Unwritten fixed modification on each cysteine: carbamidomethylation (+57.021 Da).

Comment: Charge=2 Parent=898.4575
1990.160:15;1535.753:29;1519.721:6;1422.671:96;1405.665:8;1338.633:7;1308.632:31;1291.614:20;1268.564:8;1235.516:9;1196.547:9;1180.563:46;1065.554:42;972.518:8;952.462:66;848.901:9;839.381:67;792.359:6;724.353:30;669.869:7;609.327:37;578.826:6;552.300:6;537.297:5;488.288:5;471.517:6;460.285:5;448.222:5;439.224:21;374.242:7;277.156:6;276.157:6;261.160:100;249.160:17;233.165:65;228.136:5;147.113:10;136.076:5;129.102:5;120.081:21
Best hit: FLLNQDLLDDGLYEK
Estimated probability: 0.99
Modified residues: none | Error: -2.0 ppm | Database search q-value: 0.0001 | Measured neutral mass: 1794.900 Da
Marked peaks:
- imm F, 120.081
- y1-H2O, 129.102
- imm Y, 136.076
- y1, 147.113
- int(LN), 228.136
- a2, 233.165
- int(LY-CO), 249.160
- b2, 261.160
- y2, 276.157
- int(LY), 277.156
- b3, 374.242
- y3, 439.224
- b4, 488.288
- y4, 552.300
- y5, 609.327
- y6, 724.353
- y7, 839.381
- y8, 952.462
- y9, 1065.554
- y10, 1180.563
- y11-NH3, 1291.614
- y11, 1308.632
- y12-NH3, 1405.665
- y12, 1422.671
- y13, 1535.753

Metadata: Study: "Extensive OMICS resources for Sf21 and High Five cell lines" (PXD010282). The study's record names Spodoptera frugiperda and Trichoplusia ni. Sample conditions: strain: High Five; material: cells; extract: tryptic peptides, high pH reversed-phase prefractionated; method: MaxQuant Andromeda peak list, HCD FTMS. Enzyme used for proteolysis: trypsin. Fragment m/z values are singly charged equivalents where a charge could be assigned, and as recorded otherwise.